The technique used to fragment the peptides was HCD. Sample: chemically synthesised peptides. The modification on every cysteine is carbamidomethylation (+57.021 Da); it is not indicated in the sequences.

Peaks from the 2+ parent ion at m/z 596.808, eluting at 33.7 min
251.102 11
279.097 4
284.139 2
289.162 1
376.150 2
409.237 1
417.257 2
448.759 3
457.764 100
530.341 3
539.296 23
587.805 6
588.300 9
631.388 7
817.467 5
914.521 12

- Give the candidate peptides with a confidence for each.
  {"DYPWTLKNR": 0.99}

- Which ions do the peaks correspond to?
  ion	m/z
y(7)++	457.764
y(8)++	539.296
y(7)	914.521
a(2)	251.102
precursor-NH3++	588.300
y(5)	631.388
precursor-H2O++	587.805
y(6)	817.467
b(2)	279.097
y(7)-H2O++	448.759
y(4)	530.341
internal PW	284.139
b(3)	376.150
y(3)	417.257
y(2)	289.162
y(6)++	409.237

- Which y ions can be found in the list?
  y2, y3, y4, y5, y6, y7 and y8.

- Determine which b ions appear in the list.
  b2 and b3.

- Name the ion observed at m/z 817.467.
  Identity of m/z 817.467: y(6) - the last 6 residues (WTLKNR), charge 1+.

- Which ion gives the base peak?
  m/z: 457.764 | Ion: y(7)++ | Description: the last 7 residues (PWTLKNR), charge 2+